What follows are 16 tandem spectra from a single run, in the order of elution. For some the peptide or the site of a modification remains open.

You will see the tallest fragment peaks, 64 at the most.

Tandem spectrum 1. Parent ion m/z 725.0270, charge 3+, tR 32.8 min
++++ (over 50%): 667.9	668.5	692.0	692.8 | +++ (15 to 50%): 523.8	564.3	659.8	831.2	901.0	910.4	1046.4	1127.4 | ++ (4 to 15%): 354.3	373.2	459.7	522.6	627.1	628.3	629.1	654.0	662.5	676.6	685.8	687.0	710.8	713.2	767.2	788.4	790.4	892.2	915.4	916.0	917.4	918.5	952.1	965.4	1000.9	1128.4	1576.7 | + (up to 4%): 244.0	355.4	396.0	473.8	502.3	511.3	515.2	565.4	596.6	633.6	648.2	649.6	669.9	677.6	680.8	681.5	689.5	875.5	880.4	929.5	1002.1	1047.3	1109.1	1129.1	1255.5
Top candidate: [Carbamyl]-GPRPPNQQQPIEGSDGVEPK - very low
Annotation:
244.0 → y2 +PK
373.2 → y3 +E
788.4 → y8
917.4 → y9 +E
1127.4 → y11 +PI
564.3 → y11^2
1255.5 → y12 +Q
692.8 → y13^2 +Q
910.4 → y17^2
659.8 → y18^3 +R
354.3 → b3 +[Carbamyl]-GPR
662.5 → b6 +PPN
790.4 → b7 +Q
1046.4 → b9 +QQ
523.8 → b9^2
901.0 → b17^2
965.4 → b18^2 +E
511.3 → y5-H2O
1047.3 → b9+i
1128.4 → y11+i

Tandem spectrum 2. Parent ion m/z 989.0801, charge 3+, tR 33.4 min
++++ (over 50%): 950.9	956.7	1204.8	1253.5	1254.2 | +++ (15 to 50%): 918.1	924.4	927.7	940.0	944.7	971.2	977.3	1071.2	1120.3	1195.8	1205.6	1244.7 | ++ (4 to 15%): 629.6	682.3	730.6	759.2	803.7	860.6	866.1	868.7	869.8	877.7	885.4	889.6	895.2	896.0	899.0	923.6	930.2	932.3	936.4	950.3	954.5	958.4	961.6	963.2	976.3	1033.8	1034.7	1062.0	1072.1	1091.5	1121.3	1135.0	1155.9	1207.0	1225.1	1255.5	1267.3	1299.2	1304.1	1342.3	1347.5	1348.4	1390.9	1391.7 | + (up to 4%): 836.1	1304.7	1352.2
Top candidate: no peptide assigned

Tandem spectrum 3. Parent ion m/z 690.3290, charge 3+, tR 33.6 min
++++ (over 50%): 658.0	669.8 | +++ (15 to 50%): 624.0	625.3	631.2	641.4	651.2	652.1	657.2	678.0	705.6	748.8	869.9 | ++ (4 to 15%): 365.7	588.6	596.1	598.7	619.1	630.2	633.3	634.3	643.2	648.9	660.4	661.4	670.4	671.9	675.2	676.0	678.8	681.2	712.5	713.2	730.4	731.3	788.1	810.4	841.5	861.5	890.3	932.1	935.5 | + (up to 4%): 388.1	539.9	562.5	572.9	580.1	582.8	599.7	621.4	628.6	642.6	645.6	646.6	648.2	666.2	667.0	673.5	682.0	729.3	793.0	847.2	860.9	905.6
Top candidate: [Carbamyl]-GVMGGQSAGPQHTEAETIQK - low
Annotation:
641.4 → y11^2
669.8 → y12^2 +G
705.6 → y13^2 +A
748.8 → y14^2 +S
869.9 → y17^2 +GGQ
624.0 → y18^3 +M
657.2 → y19^3 +V
660.4 → b7
643.2 → b7-NH3
841.5 → y16^2 or b17^2

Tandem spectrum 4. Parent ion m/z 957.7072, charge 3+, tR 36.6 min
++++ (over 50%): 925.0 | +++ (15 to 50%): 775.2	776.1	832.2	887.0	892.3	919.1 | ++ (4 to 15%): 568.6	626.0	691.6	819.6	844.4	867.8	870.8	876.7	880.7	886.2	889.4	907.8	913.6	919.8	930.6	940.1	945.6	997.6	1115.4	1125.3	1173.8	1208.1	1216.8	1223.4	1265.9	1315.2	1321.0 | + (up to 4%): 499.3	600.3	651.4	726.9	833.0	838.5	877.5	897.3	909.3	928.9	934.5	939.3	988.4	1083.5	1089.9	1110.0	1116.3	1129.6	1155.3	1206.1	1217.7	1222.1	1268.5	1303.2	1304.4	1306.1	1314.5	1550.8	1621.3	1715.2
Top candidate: NGAGQS[Phospho]S[Phospho]DSEDLPAMDSSSNC[Carbamidomethyl]TPVKR at M+1 - low; NGAGQSS[Phospho]DS[Phospho]EDLPAMDSSSNC[Carbamidomethyl]TPVKR at M+1 - very low; NGAGQS[Phospho]SDS[Phospho]EDLPAMDSSSNC[Carbamidomethyl]TPVKR at M+1 - very low
The peaks do not settle the modification site.
Annotation for the leading candidate:
499.3 → y4
600.3 → y5 +T
626.0 → y11^2
691.6 → y12^2 +M
775.2 → y14^2 +PA
832.2 → y15^2 +L
889.4 → y16^2 +D
997.6 → y18^2 +SE
1222.1 → y21^2 +S[Phospho]S[Phospho]D
1314.5 → y23^2 +GQ
1208.1 → b11
880.7 → y16-H2O^2
1265.9 → y23-H3PO4^2
887.0 → y25-H3PO4^3
913.6 → y25-H2O^3
1223.4 → b12-H3PO4
925.0 → precursor-H3PO4^3

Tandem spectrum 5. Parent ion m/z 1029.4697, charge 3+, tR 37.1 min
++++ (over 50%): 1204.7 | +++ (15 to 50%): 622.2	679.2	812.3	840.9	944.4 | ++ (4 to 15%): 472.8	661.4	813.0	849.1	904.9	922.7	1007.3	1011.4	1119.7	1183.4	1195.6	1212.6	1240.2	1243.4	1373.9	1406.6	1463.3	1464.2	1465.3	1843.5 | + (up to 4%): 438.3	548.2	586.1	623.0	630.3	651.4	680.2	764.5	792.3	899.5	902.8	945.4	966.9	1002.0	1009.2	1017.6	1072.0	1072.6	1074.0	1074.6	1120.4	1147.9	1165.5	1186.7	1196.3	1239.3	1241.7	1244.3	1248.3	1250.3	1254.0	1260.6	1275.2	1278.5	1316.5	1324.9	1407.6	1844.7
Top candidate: GLP[Oxidation]GPP[Oxidation]GAP[Oxidation]GPQGFQGPPGEP[Oxidation]GEP[Oxidation]GGSGPM[Oxidation]GPR - low
Annotation:
630.3 → y6
944.4 → y10
472.8 → y10^2
1243.4 → y13 +P[Oxidation]GE
622.2 → y13^2
812.3 → y17^2
840.9 → y18^2 +G
904.9 → y19^2 +Q
1204.7 → y25^2
1240.2 → y26^2 +A
1373.9 → y29^2 +PP[Oxidation]G
438.3 → b5
679.2 → b8 +P[Oxidation]GA
792.3 → b9 +P[Oxidation]
1278.5 → b14
1406.6 → b15 +Q
1843.5 → b20
1072.0 → b23^2 +P[Oxidation]GE
1195.6 → y25-H2O^2
1248.3 → b28-H2O^2
1007.3 → b22^2 or y21^2
680.2 → b8+i
945.4 → y10+i
1244.3 → y13+i
1407.6 → b15+i
1844.7 → b20+i

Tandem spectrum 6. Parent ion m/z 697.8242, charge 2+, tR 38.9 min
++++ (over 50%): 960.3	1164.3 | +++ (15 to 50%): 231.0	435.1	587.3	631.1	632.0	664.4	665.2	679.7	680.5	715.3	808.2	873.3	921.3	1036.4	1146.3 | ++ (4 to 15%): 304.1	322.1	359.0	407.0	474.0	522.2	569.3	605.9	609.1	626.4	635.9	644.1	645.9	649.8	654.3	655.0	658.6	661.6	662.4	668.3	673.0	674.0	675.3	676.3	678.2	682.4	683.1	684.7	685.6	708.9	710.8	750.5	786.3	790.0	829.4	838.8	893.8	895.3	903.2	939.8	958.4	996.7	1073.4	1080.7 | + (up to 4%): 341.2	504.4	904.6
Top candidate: ASYISSAQLDQPD - high
Mods: none; Bond coverage: 9 of 12
Annotation:
231.0 → y2 +PD
359.0 → y3 +Q
474.0 → y4 +D
587.3 → y5 +L
715.3 → y6 +Q
786.3 → y7 +A
873.3 → y8 +S
960.3 → y9 +S
1073.4 → y10 +I
322.1 → b3 +ASY
435.1 → b4 +I
522.2 → b5 +S
609.1 → b6 +S
680.5 → b7 +A
808.2 → b8 +Q
921.3 → b9 +L
1036.4 → b10 +D
1164.3 → b11 +Q
304.1 → b3-H2O
903.2 → b9-H2O
407.0 → a4

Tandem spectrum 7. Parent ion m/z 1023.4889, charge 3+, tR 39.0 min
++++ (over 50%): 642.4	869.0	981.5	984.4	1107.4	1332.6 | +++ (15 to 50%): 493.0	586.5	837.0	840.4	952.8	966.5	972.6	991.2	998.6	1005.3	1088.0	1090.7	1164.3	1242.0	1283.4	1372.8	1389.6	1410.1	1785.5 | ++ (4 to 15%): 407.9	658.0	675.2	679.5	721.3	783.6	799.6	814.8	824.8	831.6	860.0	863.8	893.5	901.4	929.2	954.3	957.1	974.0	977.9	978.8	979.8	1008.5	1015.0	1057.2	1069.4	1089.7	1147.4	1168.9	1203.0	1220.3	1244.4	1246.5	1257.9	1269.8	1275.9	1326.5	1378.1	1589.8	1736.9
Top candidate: GPQGLQGQQGGVGPAGPP[Oxidation]GEP[Oxidation]GEP[Oxidation]GPMGPIGSR - very low; GPQGLQGQQGGVGPAGP[Oxidation]PGEP[Oxidation]GEP[Oxidation]GPMGPIGSR - very low
The peaks do not settle the modification site.
Annotation for the leading candidate:
586.5 → y6
407.9 → y8^2 +PM
984.4 → y10 +P[Oxidation]G
493.0 → y10^2
1283.4 → y13 +P[Oxidation]GE
642.4 → y13^2
840.4 → y17^2
1736.9 → y18 +G
869.0 → y18^2
952.8 → y20^2 +PA
981.5 → y21^2 +G
1088.0 → y24^2 +GGV
1008.5 → b11
1107.4 → b12 +V
1164.3 → b13 +G
1332.6 → b15 +PA
1389.6 → b16 +G
1785.5 → b20
893.5 → b20^2
1242.0 → b27^2
860.0 → y18-H2O^2
1147.4 → b13-NH3

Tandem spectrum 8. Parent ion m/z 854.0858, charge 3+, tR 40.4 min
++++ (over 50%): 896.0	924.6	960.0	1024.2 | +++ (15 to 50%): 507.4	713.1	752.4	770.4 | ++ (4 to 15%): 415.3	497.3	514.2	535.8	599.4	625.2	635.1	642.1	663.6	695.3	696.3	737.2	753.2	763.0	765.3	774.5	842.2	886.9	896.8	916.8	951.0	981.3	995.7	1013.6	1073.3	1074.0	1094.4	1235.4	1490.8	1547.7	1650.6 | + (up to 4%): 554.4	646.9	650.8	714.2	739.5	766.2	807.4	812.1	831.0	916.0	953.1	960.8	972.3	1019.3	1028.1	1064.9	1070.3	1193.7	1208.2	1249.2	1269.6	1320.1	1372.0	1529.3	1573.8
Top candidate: GNDGAVGAAGPP[Oxidation]GPTGPTGPP[Oxidation]GFPGAVGAK - very low
Annotation:
599.4 → y7
1013.6 → y11
507.4 → y11^2
535.8 → y12^2 +G
663.6 → y15^2 +GPT
896.0 → y20^2
924.6 → y21^2 +G
960.0 → y22^2 +A
995.7 → y23^2 +A
1024.2 → y24^2 +G
1073.3 → y25^2 +V
415.3 → b5
514.2 → b6 +V
770.4 → b10
646.9 → b16^2
1547.7 → b19 +PTG
774.5 → b19^2
981.3 → b23^2
886.9 → y20-H2O^2
951.0 → y22-H2O^2
625.2 → b8-NH3
696.3 → b9-NH3
752.4 → b10-H2O
695.3 → b9-H2O or b17^2
753.2 → b10-H2O+i

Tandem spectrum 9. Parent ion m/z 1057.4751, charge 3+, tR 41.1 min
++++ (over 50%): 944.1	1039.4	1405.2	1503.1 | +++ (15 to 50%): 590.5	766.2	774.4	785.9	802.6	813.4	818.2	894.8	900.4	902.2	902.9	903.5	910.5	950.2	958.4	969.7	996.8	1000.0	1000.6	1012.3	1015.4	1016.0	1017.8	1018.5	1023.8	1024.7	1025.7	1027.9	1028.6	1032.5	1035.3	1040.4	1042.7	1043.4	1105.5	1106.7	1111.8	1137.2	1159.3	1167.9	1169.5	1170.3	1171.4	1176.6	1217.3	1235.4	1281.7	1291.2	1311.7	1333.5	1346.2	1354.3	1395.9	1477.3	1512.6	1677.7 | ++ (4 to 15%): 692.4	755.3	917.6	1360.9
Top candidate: EVSENM[Oxidation]EAEAENQAESQTAEGTVESAATIK at M+1 - fairly high
Mods: oxidation on M6; Bond coverage: 8 of 29
Annotation:
590.5 → y6
1105.5 → y11
1176.6 → y12 +A
1032.5 → y20^2
1035.3 → b9
1235.4 → b11 +AE
1677.7 → b15
1405.2 → b27^2
958.4 → y10-H2O
1354.3 → y26-H2O^2
1281.7 → b24-H2O^2
1503.1 → b29-H2O^2
818.2 → b7-NH3 or y8
1217.3 → b23-H2O^2 or b11-H2O

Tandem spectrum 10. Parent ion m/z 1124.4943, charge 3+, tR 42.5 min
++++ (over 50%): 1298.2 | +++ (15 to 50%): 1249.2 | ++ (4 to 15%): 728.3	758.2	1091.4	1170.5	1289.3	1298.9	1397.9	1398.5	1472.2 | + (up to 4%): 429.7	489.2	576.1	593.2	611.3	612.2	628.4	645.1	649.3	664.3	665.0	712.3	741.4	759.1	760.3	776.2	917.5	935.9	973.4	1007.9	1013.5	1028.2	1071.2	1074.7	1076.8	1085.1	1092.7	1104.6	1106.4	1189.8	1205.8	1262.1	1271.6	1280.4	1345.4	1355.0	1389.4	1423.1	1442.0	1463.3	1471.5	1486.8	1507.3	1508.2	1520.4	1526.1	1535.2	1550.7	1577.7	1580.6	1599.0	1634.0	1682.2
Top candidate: AAQSAFSIPSAGGGGGPY[Phospho]GSQDSVHSSPEDSVGAR at M+1 - very low; AAQSAFSIPSAGGGGGPYGS[Phospho]QDSVHSSPEDSVGAR at M+1 - very low; AAQSAFSIPSAGGGGGPYGSQDSVHSS[Phospho]PEDSVGAR at M+1 - very low; AAQSAFSIPSAGGGGGPYGSQDSVHS[Phospho]SPEDSVGAR at M+1 - very low
The peaks do not settle the modification site.
Annotation for the leading candidate:
1085.1 → y21^2
1170.5 → y24^2 +GGG
1205.8 → y25^2 +A
1249.2 → y26^2 +S
1298.2 → y27^2 +P
1355.0 → y28^2 +I
1398.5 → y29^2 +S
1471.5 → y30^2 +F
1507.3 → y31^2 +A
776.2 → b8
1599.0 → b34^2
1289.3 → y27-H2O^2
1106.4 → b24-H2O^2

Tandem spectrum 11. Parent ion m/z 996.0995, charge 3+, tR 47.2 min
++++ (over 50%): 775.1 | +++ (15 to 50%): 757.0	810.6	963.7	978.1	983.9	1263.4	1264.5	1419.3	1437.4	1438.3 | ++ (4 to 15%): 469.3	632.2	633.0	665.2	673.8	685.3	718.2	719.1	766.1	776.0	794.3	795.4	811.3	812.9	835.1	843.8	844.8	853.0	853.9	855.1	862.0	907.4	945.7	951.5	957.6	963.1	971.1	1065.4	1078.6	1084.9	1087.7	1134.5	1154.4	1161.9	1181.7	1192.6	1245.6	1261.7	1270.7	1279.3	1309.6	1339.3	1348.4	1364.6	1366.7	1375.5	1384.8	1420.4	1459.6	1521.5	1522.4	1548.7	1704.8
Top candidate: SNS[Phospho]FSDEREFSAPSTPTGTLEFAGGDAK at M+1 - low; SNSFS[Phospho]DEREFSAPSTPTGTLEFAGGDAK at M+1 - very low; S[Phospho]NSFSDEREFSAPSTPTGTLEFAGGDAK at M+1 - very low
The peaks do not settle the modification site.
Annotation for the leading candidate:
665.2 → y7
794.3 → y8 +E
907.4 → y9 +L
1065.4 → y11 +GT
1263.4 → y13 +PT
632.2 → y13^2
1364.6 → y14 +T
1548.7 → y16 +PS
775.1 → y16^2
810.6 → y17^2 +A
1134.5 → y22^2
757.0 → y22^3
718.2 → b6
1279.3 → b10
1437.4 → b12 +SA
811.3 → b14^2 +PS
862.0 → b15^2 +T
1384.8 → b26^2
1245.6 → y13-H2O
673.8 → y14-H2O^2
1348.4 → b11-H2O
812.9 → b15-H3PO4^2
1375.5 → b26-H2O^2
766.1 → y16-H2O^2 or y16-NH3^2
963.1 → precursor-H3PO4^3
1264.5 → y13+i
1438.3 → b12+i

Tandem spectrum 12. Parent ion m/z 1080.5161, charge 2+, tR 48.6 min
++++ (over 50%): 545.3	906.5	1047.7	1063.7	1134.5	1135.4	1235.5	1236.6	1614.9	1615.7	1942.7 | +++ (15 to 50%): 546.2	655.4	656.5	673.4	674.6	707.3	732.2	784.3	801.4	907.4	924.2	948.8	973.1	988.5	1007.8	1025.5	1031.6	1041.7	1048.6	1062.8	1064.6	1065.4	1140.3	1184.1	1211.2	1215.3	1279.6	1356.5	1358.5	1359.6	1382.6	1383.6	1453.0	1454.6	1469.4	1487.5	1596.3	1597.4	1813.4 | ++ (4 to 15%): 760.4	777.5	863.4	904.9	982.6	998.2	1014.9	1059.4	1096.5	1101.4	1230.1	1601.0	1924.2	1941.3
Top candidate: ALYQTEAFTADFQQPTEAK at M+1 - fairly high
Mods: none; Bond coverage: 7 of 18
Annotation:
545.3 → y5
673.4 → y6 +Q
801.4 → y7 +Q
1063.7 → y9 +DF
1134.5 → y10 +A
1235.5 → y11 +T
1382.6 → y12 +F
777.5 → b7
924.2 → b8 +F
1025.5 → b9 +T
1096.5 → b10 +A
1358.5 → b12 +DF
1614.9 → b14 +QQ
655.4 → y6-H2O
784.3 → y7-NH3
760.4 → b7-NH3
906.5 → y16^2 or b8-H2O
546.2 → y5+i
1064.6 → y9+i
1359.6 → b12+i
1383.6 → y12+i
1615.7 → b14+i

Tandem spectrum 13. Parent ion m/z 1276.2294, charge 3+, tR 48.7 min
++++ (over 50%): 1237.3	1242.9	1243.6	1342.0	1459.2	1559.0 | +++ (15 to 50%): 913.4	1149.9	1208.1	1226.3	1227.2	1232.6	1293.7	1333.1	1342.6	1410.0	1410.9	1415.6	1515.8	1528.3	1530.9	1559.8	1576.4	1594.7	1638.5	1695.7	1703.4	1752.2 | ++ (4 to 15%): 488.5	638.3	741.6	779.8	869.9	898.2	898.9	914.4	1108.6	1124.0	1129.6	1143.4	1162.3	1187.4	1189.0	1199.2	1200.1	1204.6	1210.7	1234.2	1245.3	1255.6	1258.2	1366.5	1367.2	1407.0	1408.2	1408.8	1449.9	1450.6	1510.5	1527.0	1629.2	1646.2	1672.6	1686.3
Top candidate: YC[Carbamidomethyl]IN[Deamidated]SASLSFTPADSSEAEGSGIKESGS[Phospho]PAAADRAEL - very low; YC[Carbamidomethyl]INSASLSFTPADSSEAEGSGIKESGS[Phospho]PAAADRAEL at M+1 - very low; YC[Carbamidomethyl]INSASLSFTPADSSEAEGS[Phospho]GIKESGSPAAADRAEL at M+1 - very low; YC[Carbamidomethyl]INSASLSFTPADSSEAEGSGIKES[Phospho]GSPAAADRAEL at M+1 - very low
Annotation for the leading candidate:
913.4 → y9
869.9 → y17^2
898.9 → y18^2 +G
1149.9 → y23^2
1242.9 → y25^2 +AD
1342.0 → y27^2 +TP
1415.6 → y28^2 +F
1459.2 → y29^2 +S
1515.8 → y30^2 +L
1559.0 → y31^2 +S
1638.5 → y33^2 +SA
1695.7 → y34^2 +N[Deamidated]
1752.2 → y35^2 +I
1245.3 → b11
1342.6 → b12 +P
1237.3 → b24^2
1232.6 → b36^3
1255.6 → y13-H3PO4
1333.1 → y27-H2O^2
1703.4 → y35-H3PO4^2
1408.8 → b28-H3PO4^2
1528.3 → b31-H3PO4^2
1510.5 → y31-H3PO4^2 or b14-H2O
1594.7 → y15 or y32^2
1243.6 → precursor-H3PO4^3
914.4 → y9+i

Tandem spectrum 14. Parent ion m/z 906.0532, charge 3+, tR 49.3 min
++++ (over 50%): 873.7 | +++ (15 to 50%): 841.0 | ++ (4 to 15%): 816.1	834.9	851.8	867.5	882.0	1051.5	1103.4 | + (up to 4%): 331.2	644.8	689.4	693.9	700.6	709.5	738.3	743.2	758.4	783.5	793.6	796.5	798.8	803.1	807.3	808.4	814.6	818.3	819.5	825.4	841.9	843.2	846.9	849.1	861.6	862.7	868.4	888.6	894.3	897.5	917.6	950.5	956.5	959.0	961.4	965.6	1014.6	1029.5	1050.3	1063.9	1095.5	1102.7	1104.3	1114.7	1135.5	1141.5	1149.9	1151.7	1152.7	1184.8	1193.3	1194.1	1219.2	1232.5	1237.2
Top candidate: GDLKS[Phospho]SKAS[Phospho]LGS[Phospho]LEGEVEAEASSPK - low; GDLKS[Phospho]S[Phospho]KASLGS[Phospho]LEGEVEAEASSPK - very low; GDLKSS[Phospho]KAS[Phospho]LGS[Phospho]LEGEVEAEASSPK - very low; GDLKS[Phospho]S[Phospho]KAS[Phospho]LGSLEGEVEAEASSPK - very low
The peaks do not settle the modification site.
Annotation for the leading candidate:
331.2 → y3 +SPK
689.4 → y7
818.3 → y8 +E
1103.4 → y11 +GEV
1232.5 → y12 +E
796.5 → b7
867.5 → b8 +A
807.3 → b14^2
1014.6 → b18^2
1029.5 → y10-NH3
758.4 → b14-H3PO4^2
873.7 → precursor-H3PO4^3
819.5 → y8+i
868.4 → b8+i
1104.3 → y11+i

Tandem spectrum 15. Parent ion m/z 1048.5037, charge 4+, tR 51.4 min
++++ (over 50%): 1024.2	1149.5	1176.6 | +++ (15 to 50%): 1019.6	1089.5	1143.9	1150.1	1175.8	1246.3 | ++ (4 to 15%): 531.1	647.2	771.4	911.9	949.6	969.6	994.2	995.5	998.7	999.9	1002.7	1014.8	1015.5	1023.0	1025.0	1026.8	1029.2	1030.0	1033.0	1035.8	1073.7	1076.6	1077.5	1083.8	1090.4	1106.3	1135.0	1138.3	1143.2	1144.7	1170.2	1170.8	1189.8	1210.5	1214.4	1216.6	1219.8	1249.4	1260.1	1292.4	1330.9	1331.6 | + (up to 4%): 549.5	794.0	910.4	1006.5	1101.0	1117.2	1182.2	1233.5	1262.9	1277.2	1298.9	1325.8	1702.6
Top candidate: T[Phospho]VSS[Phospho]PIPYTPSPSSSRPISPGLSYASHTVGFTPPTSLTR at M+1 - very low; T[Phospho]VSSPIPYTPSPSSSRPIS[Phospho]PGLSYASHTVGFTPPTSLTR at M+1 - very low; TVSS[Phospho]PIPYTPSPS[Phospho]SSRPISPGLSYASHTVGFTPPTSLTR at M+1 - very low; T[Phospho]VS[Phospho]SPIPYTPSPSSSRPISPGLSYASHTVGFTPPTSLTR at M+1 - very low
The peaks do not settle the modification site.
Annotation for the leading candidate:
771.4 → y7
1019.6 → y9 +FT
1076.6 → y10 +G
1175.8 → y11 +V
1029.2 → y30^3
1149.5 → y33^3 +PYT
1106.3 → b9
647.2 → b6-H3PO4
1024.2 → precursor-H3PO4^4
1077.5 → y10+i

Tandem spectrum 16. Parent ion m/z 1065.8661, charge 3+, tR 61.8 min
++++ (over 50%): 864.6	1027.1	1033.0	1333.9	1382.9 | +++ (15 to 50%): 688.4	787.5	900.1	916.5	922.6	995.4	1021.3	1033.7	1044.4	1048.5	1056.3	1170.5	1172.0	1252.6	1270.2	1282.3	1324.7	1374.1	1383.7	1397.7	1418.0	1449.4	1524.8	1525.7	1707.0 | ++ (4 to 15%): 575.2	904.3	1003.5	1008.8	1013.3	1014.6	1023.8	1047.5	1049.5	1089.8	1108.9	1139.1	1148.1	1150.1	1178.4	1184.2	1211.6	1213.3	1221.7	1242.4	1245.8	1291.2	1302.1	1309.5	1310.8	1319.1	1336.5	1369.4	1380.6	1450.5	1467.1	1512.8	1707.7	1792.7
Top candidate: ATEEPSGTGS[Phospho]DELIKSDQVNGVLVLSLLDK at M+1 - low; ATEEPS[Phospho]GTGSDELIKSDQVNGVLVLSLLDK at M+1 - very low; ATEEPSGT[Phospho]GSDELIKSDQVNGVLVLSLLDK at M+1 - very low; ATEEPSGTGSDELIKS[Phospho]DQVNGVLVLSLLDK at M+1 - very low
The peaks do not settle the modification site.
Annotation for the leading candidate:
575.2 → y5
688.4 → y6 +L
787.5 → y7 +V
1056.3 → y10 +GVL
1170.5 → y11 +N
1397.7 → y13 +QV
1512.8 → y14 +D
864.6 → y16^2 +KS
1211.6 → y22^2
1382.9 → y26^2
922.6 → y26^3
1013.3 → b19^2
1148.1 → b22^2 +NGV
1310.8 → b25^2 +LVL
1467.1 → b28^2 +SLL
1524.8 → b29^2 +D
1252.6 → y12-NH3
1336.5 → b13-H2O
1369.4 → b14-H3PO4
1449.4 → b14-H2O
1139.1 → b22-H2O^2
1213.3 → y23-H3PO4^2 or a12
1333.9 → y26-H3PO4^2 or y25^2
1033.0 → precursor-H3PO4^3
1450.5 → b14-H2O+i

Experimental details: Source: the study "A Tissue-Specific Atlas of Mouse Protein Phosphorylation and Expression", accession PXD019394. Sampled organism(s): Mus musculus. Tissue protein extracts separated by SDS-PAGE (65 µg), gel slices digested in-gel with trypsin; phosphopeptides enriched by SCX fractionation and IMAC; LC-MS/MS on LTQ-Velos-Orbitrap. Experimental condition: run type: fraction series; material: testis; extract: phosphopeptides, SCX-IMAC enrichment; fraction: 6. Protease used: trypsin. The technique used to fragment the peptides was CID. Fragment masses are of low resolution, good to about 0.5 m/z.